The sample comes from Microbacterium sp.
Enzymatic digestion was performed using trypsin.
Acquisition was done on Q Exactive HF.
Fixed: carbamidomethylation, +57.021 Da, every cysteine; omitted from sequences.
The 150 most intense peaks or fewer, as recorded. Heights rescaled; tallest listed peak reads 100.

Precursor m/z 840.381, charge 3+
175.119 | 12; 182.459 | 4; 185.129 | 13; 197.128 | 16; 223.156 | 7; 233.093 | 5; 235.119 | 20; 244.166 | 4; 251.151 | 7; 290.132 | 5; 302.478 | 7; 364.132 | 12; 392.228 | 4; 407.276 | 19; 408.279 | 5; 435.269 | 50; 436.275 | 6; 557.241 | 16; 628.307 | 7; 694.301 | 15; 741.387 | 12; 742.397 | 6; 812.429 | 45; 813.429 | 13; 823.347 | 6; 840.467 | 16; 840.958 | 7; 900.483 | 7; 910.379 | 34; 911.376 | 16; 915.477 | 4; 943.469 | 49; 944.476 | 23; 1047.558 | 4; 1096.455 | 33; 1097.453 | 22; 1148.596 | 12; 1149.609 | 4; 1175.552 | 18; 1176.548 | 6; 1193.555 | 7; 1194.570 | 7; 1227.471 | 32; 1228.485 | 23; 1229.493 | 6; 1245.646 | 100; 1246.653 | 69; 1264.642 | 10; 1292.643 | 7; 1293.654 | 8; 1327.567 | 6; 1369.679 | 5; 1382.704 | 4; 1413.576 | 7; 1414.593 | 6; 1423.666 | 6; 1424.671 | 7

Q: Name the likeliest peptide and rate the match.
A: RPTSGELAMYSVMWSEHCSYK
Match probability: 0.99

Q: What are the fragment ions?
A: [(557.241, "y4"), (694.301, "y5"), (823.347, "y6"), (910.379, "y7"), (1096.455, "y8"), (1227.471, "y9"), (1413.576, "y11"), (628.307, "b6"), (741.387, "b7"), (812.429, "b8"), (943.469, "b9"), (1193.555, "b11"), (1292.643, "b12"), (1423.666, "b13"), (1175.552, "b11-18"), (915.477, "a9"), (1264.642, "a12"), (185.129, "internal LA"), (742.397, "b7 M+1"), (813.429, "b8 M+1"), (911.376, "y7 M+1"), (944.476, "b9 M+1"), (1097.453, "y8 M+1"), (1176.548, "b11-18 M+1"), (1293.654, "b12 M+1"), (1424.671, "b13 M+1")]

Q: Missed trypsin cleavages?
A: Missed cleavages: none.

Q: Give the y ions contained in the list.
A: y4, y5, y6, y7, y8, y9 and y11.

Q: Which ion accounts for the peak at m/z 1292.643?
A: m/z 1292.643 represents b12, namely the first 12 residues (RPTSGELAMYSV), charge 1+.

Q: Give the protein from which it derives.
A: Phosphoribosylformylglycinamidine synthase subunit PurL (purL, A0A4Y3QLA8, Microbacterium testaceum), residues 50 to 70; it is shared, with other genes numbering 2.